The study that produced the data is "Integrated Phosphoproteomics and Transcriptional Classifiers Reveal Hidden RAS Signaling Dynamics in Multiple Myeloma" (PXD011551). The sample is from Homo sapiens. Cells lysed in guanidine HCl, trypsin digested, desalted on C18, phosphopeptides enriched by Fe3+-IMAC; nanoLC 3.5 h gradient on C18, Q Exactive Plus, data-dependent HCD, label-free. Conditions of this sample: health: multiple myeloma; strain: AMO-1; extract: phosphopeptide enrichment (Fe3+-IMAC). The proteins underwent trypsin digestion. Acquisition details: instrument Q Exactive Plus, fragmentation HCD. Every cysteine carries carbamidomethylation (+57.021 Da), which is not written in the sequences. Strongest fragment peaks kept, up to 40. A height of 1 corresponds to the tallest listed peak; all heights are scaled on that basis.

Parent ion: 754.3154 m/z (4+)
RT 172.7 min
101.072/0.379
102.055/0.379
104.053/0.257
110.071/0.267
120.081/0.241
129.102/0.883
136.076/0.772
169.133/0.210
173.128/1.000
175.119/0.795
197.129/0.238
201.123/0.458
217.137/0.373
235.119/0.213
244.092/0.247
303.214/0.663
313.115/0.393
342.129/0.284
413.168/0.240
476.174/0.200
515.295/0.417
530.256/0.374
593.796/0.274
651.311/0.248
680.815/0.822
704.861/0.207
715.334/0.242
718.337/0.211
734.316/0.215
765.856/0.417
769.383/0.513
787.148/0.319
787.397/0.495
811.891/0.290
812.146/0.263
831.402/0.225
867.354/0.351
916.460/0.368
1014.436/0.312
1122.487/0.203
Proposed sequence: TVMDGGLES(+79.97)DGPNMTENGLEDESRPQR
Chance of being right: 60%
Other candidates: nothing close
Matched peaks: 175.119 [y1] | 593.796 [y10^2+] | 715.334 [y12^2+] | 765.856 [y13^2+] | 201.123 [b2] | 1014.436 [y18-17^2+] | 173.128 [a2] | 101.072 [Q immonium] | 102.055 [E immonium] | 104.053 [M immonium]